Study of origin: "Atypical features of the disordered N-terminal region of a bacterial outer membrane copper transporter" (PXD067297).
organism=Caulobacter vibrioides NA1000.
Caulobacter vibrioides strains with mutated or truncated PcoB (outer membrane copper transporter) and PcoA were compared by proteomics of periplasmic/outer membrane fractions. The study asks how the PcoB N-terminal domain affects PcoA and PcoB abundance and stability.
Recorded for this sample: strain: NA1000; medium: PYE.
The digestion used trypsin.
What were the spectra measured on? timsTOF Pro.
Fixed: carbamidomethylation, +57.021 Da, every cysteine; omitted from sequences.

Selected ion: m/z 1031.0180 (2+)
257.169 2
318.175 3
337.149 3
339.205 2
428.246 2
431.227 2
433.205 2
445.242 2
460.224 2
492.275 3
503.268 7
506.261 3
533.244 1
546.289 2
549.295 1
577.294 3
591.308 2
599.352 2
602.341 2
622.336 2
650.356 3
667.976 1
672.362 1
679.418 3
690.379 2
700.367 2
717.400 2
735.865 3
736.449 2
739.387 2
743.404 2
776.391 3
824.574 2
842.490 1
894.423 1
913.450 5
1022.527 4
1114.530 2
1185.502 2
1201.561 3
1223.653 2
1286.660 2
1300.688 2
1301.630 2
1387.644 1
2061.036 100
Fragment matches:
  318.175 y3
  433.205 y4
  776.391 y7
  913.450 y8
  1114.530 y10
  1201.561 y11
  735.865 y14²⁺
  591.308 b6
  690.379 b7
  894.423 y17-H2O²⁺
  339.205 b4-H2O
  672.362 b7-H2O
  743.404 b8-H2O
  842.490 b9-H2O
  1022.527 parent-NH3²⁺
  2061.036 parent
Candidates, best first:
* LAATYAVAVSSNHPFVDGNK [probable]
Modifications: none; Calculated mass: 2060.0327 Da; Bonds covered: 8 of 19; From protein: Death on curing toxin protein doc (doc, A0A0H3CDD2); Organism: Caulobacter vibrioides; Order not shown by the fragments: L1-A6, A8-V9, S11-N12, P14-V16, G18-K20